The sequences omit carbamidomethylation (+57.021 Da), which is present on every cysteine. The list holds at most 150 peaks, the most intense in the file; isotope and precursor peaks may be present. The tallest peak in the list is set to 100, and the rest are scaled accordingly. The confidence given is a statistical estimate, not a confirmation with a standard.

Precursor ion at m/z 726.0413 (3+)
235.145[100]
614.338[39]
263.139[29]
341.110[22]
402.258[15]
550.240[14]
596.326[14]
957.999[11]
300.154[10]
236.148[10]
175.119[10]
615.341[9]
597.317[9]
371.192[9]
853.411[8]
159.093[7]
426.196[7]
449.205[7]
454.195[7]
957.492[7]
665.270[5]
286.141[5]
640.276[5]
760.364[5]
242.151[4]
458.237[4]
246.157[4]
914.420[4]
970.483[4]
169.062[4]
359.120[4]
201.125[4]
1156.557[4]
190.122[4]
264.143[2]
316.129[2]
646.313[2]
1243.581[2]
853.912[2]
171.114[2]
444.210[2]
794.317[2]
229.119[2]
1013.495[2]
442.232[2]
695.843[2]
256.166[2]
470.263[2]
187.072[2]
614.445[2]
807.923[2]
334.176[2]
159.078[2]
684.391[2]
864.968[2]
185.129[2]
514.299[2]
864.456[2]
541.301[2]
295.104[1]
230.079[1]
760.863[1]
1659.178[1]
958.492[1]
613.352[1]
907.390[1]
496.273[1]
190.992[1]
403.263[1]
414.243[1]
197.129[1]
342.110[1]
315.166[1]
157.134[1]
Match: YVADLAAVLTEVAMDPDRAR - 90%
Molecular formula: C94H154N26O31S | Monoisotopic mass: 2175.0994 Da | Precursor error: +1.2 ppm | Bonds covered: 8 of 19 | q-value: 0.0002 | Observed mass: 2175.102 Da | Residues the ladder does not order: Y1-V2, A6-D15, P16-D17
Peak labels:
- y1, 175.119
- y2, 246.157
- y3, 402.258
- y5, 614.338
- y15++, 807.923
- y16++, 864.456
- y18++, 957.492
- b2, 263.139
- b3, 334.176
- b4, 449.205
- y5-H2O, 596.326
- y5-NH3, 597.317
- y8-NH3, 914.420
- y11-NH3, 1243.581
- a2, 235.145
- int. LA-CO, 157.134
- int. VA, 171.114
- int. LA, 185.129
- int. DL-CO, 201.125
- int. DL, 229.119
- int. AAV, 242.151
- int. LAA, 256.166
- int. VAD, 286.141
- int. ADL, 300.154
- int. ADLA, 371.192
- a2 M+1, 236.148
- b2 M+1, 264.143
- y3 M+1, 403.263
- y5 M+1, 615.341
- y18++ M+1, 957.999
Likely co-fragmented peptide: EGGDLWEVLDRLEDAGCSR, 3+, precursor 726.34. Ions: b2 187.072, b4 359.120, y5 550.240, y6 665.270, y7 794.317, y8 907.390

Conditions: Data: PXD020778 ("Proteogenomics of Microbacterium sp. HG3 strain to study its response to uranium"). The sample under study is from Microbacterium sp. Experimental condition: strain: HG3. The digestion used trypsin. Analysis was carried out on Q Exactive HF.